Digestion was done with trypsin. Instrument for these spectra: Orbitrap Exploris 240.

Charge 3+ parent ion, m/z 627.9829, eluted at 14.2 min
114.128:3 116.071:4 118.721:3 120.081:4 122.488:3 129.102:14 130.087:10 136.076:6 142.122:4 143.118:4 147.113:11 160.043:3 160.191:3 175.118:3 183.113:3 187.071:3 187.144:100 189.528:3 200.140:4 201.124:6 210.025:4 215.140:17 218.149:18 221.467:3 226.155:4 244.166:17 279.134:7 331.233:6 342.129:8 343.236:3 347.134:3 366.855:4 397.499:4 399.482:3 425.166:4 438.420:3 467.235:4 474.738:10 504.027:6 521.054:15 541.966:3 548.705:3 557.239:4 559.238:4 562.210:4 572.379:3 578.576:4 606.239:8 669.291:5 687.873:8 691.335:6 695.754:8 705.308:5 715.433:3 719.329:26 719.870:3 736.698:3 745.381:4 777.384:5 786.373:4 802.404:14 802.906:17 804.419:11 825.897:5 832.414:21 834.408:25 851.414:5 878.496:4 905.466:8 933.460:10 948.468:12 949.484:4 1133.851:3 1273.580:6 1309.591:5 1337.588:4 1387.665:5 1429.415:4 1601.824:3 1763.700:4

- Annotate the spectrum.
  147.11 = y1 +K, 218.15 = y2 +A, 331.23 = y3 +I, 572.38 = y5 +QL, 715.43 = y6 +E(+14.02), 878.50 = y7 +Y, 719.87 = y11++, 777.38 = y12++ +D, 834.41 = y13++ +N, 215.14 = b2 +TL, 129.10 = y1-H2O, 130.09 = y1-NH3, 200.14 = y2-H2O, 201.12 = y2-NH3, 687.87 = y11-CH4SO++, 745.38 = y12-CH4SO++, 802.40 = y13-CH4SO++, 825.90 = y13-NH3++, 187.14 = a2, 136.08 = Imm-Y, 802.91 = y13-CH4SO++ 13C

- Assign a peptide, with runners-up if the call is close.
  TLNDM(+15.99)RQEYE(+14.02)QLIAK 0.90

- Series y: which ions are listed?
  y1, y2, y3, y5, y6, y7, y11, y12 and y13.

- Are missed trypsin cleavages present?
  1 missed, following R6.

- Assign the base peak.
  mz=187.144; ion=a2; description=the first 2 residues (TL), charge 1+, minus CO